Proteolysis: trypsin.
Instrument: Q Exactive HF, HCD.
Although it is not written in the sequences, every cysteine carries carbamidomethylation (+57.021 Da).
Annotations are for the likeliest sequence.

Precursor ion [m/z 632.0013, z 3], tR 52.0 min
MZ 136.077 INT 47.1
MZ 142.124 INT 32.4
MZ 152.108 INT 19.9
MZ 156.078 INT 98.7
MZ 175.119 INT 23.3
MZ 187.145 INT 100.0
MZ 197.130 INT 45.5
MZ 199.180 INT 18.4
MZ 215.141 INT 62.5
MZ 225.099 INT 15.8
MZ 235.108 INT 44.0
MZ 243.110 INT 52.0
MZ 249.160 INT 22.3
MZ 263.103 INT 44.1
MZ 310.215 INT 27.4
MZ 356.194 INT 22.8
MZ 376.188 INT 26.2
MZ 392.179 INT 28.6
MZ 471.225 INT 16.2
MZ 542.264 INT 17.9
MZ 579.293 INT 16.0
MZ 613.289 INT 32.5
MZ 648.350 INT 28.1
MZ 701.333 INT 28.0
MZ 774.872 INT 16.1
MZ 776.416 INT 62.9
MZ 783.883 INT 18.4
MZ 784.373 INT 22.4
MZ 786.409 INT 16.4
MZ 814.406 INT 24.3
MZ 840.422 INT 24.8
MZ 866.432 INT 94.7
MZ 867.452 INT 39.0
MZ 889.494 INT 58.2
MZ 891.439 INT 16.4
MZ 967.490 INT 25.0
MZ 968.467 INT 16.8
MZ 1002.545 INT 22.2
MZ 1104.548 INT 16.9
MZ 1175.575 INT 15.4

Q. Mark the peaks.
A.
| m/z | ion |
|---|---|
| 187.145 | a2 |
| 156.078 | y1 |
| 866.432 | y9 |
| 215.141 | b2 |
| 243.110 | y2 |
| 136.077 | immonium Y |
| 197.130 | b2-H2O |
| 613.289 | y6 |
| 310.215 | b3-H2O |
| 376.188 | y8-H2O(2+) |
| 967.490 | y10 |
| 840.422 | y16(2+) |
| 356.194 | y3 |
| 783.883 | y15(2+) |
| 542.264 | y5 |
| 1104.548 | y11 |
| 471.225 | y4 |
| 774.872 | y15-H2O(2+) |
| 579.293 | y12-H2O(2+) |
| 225.099 | y2-H2O |
| 1175.575 | y12 |

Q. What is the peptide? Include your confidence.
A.
1) LTLYDIAHTPGVAADLSH | almost certain

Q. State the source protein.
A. Malate dehydrogenase, mitochondrial (MDH2, P40926), residues 53 to 70.